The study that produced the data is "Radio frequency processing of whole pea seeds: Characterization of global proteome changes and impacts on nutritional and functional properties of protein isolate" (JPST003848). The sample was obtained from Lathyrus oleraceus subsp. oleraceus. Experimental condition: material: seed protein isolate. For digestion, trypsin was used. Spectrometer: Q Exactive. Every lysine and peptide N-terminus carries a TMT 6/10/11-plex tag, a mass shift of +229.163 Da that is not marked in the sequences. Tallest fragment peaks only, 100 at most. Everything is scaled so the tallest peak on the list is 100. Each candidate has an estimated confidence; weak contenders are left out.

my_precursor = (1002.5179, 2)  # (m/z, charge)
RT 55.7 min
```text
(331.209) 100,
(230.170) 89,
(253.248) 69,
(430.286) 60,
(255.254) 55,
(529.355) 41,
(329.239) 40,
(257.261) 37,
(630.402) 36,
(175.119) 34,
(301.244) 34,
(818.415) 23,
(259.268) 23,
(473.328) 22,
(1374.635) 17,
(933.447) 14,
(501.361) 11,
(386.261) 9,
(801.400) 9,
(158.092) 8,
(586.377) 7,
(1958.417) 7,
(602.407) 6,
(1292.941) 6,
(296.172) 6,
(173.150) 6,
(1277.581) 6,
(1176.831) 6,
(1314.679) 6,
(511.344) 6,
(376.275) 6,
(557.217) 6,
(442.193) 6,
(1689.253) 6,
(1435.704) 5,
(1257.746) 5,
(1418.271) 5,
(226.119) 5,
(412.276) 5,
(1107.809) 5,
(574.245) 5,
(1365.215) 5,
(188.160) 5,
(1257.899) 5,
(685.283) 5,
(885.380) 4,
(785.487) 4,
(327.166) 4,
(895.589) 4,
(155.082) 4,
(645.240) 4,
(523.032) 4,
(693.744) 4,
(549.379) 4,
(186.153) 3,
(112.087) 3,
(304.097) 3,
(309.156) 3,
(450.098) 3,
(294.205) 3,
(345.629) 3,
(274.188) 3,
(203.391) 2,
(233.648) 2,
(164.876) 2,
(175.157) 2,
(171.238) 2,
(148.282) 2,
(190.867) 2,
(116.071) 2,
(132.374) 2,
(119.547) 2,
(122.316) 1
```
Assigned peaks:
  331.209 y3
  230.170 cleaved tag
  430.286 b2
  529.355 b3
  329.239 b1
  630.402 b4
  175.119 y1
  301.244 a1
  818.415 y7
  1374.635 y13
  933.447 y8
  501.361 a3
  801.400 y7-NH3
  158.092 y1-NH3
  602.407 a4
  1277.581 y12
  1314.679 b11
  511.344 b3-H2O
  557.217 internal-PGATDD
  442.193 internal-PGATD
  226.119 internal-PGA
  412.276 b2-H2O
  327.166 internal-TPGA
  155.082 internal-PG
  112.087 imm R-NH3
  304.097 internal-MDG
  274.188 y2
Ranked matches: {"VTVTPGATDDQIMDGVR": "almost certain"}
Modifications: only the fixed ones
Chemical formula: C81[13C]4H143N22[15N]O30S
Precursor mass error: +0.8 ppm
Backbone bonds with an ion: 11 of 16
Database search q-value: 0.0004